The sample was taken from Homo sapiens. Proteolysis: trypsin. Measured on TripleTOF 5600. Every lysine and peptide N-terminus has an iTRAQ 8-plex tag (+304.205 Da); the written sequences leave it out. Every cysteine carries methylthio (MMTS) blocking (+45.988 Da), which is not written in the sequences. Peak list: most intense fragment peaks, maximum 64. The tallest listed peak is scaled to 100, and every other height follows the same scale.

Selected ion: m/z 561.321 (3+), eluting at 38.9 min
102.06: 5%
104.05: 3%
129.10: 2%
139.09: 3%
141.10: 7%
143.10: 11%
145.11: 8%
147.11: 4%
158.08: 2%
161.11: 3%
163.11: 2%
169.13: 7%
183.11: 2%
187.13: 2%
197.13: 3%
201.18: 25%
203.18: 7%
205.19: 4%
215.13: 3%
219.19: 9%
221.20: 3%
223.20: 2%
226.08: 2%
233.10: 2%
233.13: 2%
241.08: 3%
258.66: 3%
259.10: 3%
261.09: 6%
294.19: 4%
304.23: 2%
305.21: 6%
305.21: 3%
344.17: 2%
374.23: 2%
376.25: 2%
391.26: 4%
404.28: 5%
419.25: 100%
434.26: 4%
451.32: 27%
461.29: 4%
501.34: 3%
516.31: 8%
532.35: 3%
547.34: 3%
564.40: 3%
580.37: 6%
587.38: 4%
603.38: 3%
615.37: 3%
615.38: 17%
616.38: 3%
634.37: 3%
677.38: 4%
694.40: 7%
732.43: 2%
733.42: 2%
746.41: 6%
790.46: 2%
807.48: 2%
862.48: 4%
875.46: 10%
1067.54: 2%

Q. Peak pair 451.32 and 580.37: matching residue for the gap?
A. Gap of 129.05 observed, consistent with residue mass 129.04 for glutamate (E).

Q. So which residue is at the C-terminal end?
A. Lysine, i.e. K.

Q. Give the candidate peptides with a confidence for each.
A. NPVMELNEK
Conf.: almost certain

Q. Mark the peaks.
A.
  104.05 imm(M)
  233.10 ME-CO internal
  261.09 ME internal
  305.21 cleaved tag
  391.26 a1
  419.25 b1
  451.32 y1
  516.31 b2
  580.37 y2
  587.38 a3
  615.38 b3
  616.38 b3 13C
  677.38 y3-NH3
  694.40 y3
  746.41 b4
  790.46 y4-NH3
  807.48 y4
  875.46 b5